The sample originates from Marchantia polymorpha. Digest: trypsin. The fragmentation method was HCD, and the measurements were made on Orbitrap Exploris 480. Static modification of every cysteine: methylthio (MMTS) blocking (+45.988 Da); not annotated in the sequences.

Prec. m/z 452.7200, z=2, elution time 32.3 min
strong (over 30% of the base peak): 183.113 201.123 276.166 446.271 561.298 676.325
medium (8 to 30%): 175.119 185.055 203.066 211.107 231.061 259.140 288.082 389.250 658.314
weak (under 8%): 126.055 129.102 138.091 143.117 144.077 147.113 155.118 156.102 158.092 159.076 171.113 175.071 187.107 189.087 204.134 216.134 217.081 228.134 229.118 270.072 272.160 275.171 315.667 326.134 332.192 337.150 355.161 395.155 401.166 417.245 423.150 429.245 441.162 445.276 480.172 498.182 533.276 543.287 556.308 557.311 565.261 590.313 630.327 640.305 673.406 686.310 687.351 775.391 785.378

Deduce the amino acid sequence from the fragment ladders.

A neutral mass of 903.425 Da follows from the precursor at m/z 452.7200 with charge 2+.

y ladder, starting at 19.018 for water plus a proton, read from the C-terminus:
y1 175.119: +156.101 = R
y2 276.166: +101.047 = T
y3 389.250: +113.084 = L/I
y4 446.271: +57.021 = G
y5 561.298: +115.027 = D
y6 676.325: +115.027 = D
y7 775.391: +99.066 = V
Interval from the last y ion to the full peptide (MH+): 129.04 = E

Calculated mass 903.430 Da; matched peptide EVDDGITR. Note that the steps do not separate L from I.

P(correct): 99%
Fragment matches: y1 175.119; y2 276.166; y3 389.250; y4 446.271; y5 561.298; y6 676.325; y7 775.391; b2 229.118; y1-NH3 158.092; y2-NH3 259.140; y4-NH3 429.245; y5-H2O 543.287; y6-H2O 658.314; b2-H2O 211.107; b3-H2O 326.134; b4-H2O 441.162; b5-H2O 498.182; a2 201.123; int. GI-CO 143.117; int. GI 171.113; int. DD-CO 203.066; int. DD 231.061; int. GIT 272.160; int. DDG 288.082; int. DDGI 401.166